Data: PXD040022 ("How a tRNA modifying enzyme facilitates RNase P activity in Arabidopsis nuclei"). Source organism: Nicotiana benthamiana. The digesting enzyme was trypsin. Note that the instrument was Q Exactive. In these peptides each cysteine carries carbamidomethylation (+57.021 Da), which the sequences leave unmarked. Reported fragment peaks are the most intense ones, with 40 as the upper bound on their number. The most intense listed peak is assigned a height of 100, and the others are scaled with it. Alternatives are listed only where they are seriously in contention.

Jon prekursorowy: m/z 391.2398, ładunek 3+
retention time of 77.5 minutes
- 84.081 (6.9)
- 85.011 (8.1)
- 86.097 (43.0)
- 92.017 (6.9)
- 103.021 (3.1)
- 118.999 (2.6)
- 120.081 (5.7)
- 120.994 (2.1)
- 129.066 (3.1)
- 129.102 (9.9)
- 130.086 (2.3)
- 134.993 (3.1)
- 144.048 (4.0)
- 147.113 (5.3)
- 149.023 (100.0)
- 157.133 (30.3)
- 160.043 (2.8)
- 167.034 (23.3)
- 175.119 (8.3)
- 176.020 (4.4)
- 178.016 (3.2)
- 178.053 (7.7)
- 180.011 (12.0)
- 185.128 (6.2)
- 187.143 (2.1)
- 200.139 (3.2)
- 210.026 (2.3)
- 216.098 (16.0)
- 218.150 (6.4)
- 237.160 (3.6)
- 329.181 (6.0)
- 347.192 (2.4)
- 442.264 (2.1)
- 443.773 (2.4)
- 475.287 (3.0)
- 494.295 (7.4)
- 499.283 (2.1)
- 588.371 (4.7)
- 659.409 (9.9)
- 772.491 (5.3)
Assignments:
84.081,Imm-K-NH3
86.097,Imm-L/I
129.102,y1-H2O
130.086,y1-NH3
147.113,y1
157.133,a2
185.128,b2
200.139,y2-H2O
218.150,y2
329.181,y3-H2O
347.192,y3
442.264,LTNL internal
443.773,y8^2+
475.287,y4
494.295,y9^2+
588.371,y5
659.409,y6
772.491,y7
Proposed sequence: ALTNLALKEAK 0.99
Elemental formula: C52H94N14O16
Calculated mass: 1170.6972 Da
Precursor mass error: +0.3 ppm
Bonds covered: 9 of 10
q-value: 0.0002
Precursor neutral mass: 1170.698 Da
Order not fixed by the main ion series: A1-L2